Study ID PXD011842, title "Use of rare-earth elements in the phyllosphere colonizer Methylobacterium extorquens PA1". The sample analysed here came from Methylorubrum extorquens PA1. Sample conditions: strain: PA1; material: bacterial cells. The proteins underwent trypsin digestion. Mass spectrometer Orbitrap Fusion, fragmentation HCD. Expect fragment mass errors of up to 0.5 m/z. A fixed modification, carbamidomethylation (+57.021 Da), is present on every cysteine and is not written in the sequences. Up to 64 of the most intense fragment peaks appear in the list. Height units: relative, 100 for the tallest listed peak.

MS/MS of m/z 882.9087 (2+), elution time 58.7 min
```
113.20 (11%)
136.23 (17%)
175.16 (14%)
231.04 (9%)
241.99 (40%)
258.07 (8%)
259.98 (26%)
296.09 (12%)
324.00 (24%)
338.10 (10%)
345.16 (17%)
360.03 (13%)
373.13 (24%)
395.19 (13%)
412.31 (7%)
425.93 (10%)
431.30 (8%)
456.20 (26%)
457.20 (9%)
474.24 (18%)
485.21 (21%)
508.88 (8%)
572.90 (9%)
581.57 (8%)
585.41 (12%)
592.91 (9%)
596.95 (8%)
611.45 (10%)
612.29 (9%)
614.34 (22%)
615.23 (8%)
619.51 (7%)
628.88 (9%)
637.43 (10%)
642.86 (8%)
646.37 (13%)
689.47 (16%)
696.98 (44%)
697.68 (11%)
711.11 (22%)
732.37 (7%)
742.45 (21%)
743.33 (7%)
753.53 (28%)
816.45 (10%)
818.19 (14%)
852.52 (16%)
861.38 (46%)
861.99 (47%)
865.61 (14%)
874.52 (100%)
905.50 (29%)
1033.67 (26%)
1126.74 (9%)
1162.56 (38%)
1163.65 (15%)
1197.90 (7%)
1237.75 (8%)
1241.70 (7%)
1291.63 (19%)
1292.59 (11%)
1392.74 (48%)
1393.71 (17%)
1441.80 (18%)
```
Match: [Carbamyl]-SEITEEQYKEFYR
Confidence: strong
Modifications: carbamylation on the N-terminus | Formula: C78H113N19O28 | Theoretical neutral mass: 1763.8002 Da | Explained intensity: 54% | Source protein: Chaperone protein HtpG (htpG, A9W1H7) | Position in protein: 235-247 | Organism: Methylorubrum extorquens | Neutral mass: 1763.803 Da | Order not fixed by the main ion series: none
Labelled peaks: 175.16 (y1), 338.10 (y2), 485.21 (y3), 614.34 (y4), 742.45 (y5), 905.50 (y6), 1033.67 (y7), 1162.56 (y8), 1291.63 (y9), 646.37 (y9^2+), 1392.74 (y10), 696.98 (y10^2+), 753.53 (y11^2+), 818.19 (y12^2+), 259.98 (b2), 373.13 (b3), 474.24 (b4), 732.37 (b6), 637.43 (y9-18^2+), 241.99 (b2-18), 456.20 (b4-18), 585.41 (b5-18), 345.16 (a3), 136.23 (imm Y), 457.20 (b4-18 iso1), 615.23 (y4 iso1), 743.33 (y5 iso1), 1163.65 (y8 iso1), 1292.59 (y9 iso1), 1393.71 (y10 iso1)